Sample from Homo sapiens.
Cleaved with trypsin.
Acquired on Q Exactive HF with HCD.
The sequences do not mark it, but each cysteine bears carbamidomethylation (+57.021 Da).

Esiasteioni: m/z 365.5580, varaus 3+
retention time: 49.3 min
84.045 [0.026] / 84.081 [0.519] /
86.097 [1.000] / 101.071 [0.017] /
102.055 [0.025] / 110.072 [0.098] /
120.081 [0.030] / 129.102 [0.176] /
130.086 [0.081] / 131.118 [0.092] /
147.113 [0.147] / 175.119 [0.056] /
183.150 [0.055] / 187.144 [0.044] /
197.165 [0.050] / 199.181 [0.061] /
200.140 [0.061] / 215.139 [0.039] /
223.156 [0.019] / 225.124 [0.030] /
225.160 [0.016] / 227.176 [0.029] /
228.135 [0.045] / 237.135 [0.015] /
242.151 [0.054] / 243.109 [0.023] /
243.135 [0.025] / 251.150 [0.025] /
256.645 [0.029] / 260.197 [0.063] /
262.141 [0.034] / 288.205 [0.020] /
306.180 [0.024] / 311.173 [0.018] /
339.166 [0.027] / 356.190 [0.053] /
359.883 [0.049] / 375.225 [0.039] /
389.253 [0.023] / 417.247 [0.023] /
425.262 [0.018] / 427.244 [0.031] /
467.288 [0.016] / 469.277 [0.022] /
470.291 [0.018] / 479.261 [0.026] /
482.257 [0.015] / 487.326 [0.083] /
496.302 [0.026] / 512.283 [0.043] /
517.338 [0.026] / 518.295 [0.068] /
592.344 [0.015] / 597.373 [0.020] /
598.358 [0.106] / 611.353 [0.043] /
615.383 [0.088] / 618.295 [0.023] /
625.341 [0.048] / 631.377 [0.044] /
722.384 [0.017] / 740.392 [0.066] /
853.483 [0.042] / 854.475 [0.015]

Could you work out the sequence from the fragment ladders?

The 3+ precursor ion, m/z 365.5580, has neutral mass 1093.652 Da.

The y ions, taken from the C-terminus, build up from water plus a proton (19.018):
y1 147.113: +128.095 = K
y2 262.141: +115.028 = D
y3 375.225: +113.084 = L/I
y4 512.283: +137.058 = H
y5 611.353: +99.070 = V
y6 740.392: +129.039 = E
y7 853.483: +113.091 = L/I
From the final y ion to the whole peptide (MH+): 241.18 = perhaps K + L/I (order unknown)

The steps fix <gap 241.18>LEVHLDK, where a mass stands for residues that they leave open. L is written for L/I.

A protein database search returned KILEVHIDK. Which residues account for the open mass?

KI accounts for the 241.18 gap (calc. 241.179).
The whole peptide comes to 1093.650 Da, against 1093.652 measured.

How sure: very high
Peak assignments: E-H2O immonium 84.05, K-NH3 immonium 84.08, L/I immonium 86.10, E immonium 102.06, H immonium 110.07, y_1-H2O 129.10, y_1-NH3 130.09, y_1 147.11, int(IL-CO) 199.18, int(LE-CO) 215.14, int(HI-CO) 223.16, int(LE-H2O) 225.12, b_2-NH3 225.16, int(IL) 227.18, int(VH) 237.14, int(LE) 243.14, int(HI) 251.15, y_4(2+) 256.65, y_2 262.14, y_5(2+) 306.18, prec-NH3(3+) 359.88, y_3 375.23, y_7(2+) 427.24, b_4-NH3 467.29, int(LEVH) 479.26, y_4 512.28, y_5 611.35, y_6-H2O 722.38, y_6 740.39, y_7 853.48